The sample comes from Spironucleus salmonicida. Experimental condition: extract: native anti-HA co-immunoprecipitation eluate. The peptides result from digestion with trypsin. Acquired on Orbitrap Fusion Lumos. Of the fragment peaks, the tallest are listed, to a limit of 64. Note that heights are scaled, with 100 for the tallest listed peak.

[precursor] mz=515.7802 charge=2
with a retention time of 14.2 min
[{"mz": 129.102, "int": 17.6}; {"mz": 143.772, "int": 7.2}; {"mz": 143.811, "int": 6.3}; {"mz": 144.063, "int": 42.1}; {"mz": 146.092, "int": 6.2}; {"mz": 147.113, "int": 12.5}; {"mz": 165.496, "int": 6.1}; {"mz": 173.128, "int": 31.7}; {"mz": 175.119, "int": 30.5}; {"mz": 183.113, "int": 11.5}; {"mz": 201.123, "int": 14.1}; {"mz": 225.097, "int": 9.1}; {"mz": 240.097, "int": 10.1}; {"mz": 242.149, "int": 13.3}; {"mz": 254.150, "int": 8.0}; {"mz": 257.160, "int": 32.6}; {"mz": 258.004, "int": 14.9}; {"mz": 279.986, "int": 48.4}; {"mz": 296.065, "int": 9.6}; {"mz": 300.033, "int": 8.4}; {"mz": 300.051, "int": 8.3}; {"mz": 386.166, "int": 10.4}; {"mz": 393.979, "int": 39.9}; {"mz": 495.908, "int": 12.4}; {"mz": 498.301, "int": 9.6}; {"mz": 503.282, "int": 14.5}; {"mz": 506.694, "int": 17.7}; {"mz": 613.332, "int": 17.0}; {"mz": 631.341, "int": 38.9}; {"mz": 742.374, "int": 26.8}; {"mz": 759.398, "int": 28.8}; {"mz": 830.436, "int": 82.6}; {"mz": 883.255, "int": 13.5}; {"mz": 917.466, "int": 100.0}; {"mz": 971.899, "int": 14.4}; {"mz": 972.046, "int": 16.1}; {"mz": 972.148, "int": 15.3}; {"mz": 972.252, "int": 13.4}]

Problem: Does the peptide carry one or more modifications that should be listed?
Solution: No modifications to list.

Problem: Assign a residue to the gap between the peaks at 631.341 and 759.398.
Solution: The gap comes to 128.057. The residue that fits is glutamine (Q), residue mass 128.059.

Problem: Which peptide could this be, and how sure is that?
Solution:
  LSAQQQEVK: very high

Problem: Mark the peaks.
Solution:
129.102: y1-H2O
147.113: y1
173.128: a2
183.113: b2-H2O
201.123: b2
254.150: b3-H2O
386.166: int(QQE)
503.282: y4
613.332: y5-H2O
631.341: y5
742.374: y6-NH3
759.398: y6
830.436: y7
917.466: y8

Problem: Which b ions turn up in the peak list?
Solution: b2.

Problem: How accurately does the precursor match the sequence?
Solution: By calculation the m/z is 515.7800, which means an error of +0.4 ppm.

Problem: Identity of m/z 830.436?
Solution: The signal at m/z 830.436 is annotated y7: the last 7 residues (AQQQEVK), charge 1+.

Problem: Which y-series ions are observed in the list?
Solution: y1, y4, y5, y6, y7 and y8.